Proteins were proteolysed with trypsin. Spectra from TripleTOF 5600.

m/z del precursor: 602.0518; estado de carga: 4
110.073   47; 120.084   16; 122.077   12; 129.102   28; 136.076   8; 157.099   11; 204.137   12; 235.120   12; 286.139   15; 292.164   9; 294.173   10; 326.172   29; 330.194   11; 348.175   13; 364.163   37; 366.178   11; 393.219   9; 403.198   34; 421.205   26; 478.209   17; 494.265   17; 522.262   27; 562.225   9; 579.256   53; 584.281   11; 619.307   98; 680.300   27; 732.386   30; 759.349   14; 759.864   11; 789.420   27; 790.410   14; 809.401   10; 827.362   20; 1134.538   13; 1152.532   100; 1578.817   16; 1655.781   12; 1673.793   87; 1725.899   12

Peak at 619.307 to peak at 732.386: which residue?
The gap is 113.079, which matches leucine or isoleucine (L/I), residue mass 113.084.

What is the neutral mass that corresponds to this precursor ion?
Take the m/z, subtract 1.00728, multiply what remains by 4, and you get 2404.178 Da.

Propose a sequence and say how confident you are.
KYEPTIGVEVHPLDFTTNC[+57.0215]GK [0.99]

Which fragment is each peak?
204.137 -> y2, 364.163 -> y3, 478.209 -> y4, 579.256 -> y5, 680.300 -> y6, 827.362 -> y7, 1152.532 -> y10, 759.349 -> y13++, 1673.793 -> y15, 292.164 -> b2, 421.205 -> b3, 619.307 -> b5, 732.386 -> b6, 789.420 -> b7, 1578.817 -> b14, 1725.899 -> b15, 129.102 -> y1-H2O, 562.225 -> y5-NH3, 1134.538 -> y10-H2O, 1655.781 -> y15-H2O, 403.198 -> b3-H2O, 393.219 -> a3, 235.120 -> internal-HP, 286.139 -> internal-GVE, 326.172 -> internal-PLD, 366.178 -> internal-EVH, 110.073 -> immonium H, 136.076 -> immonium Y

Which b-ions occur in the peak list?
b2, b3, b5, b6, b7, b14 and b15.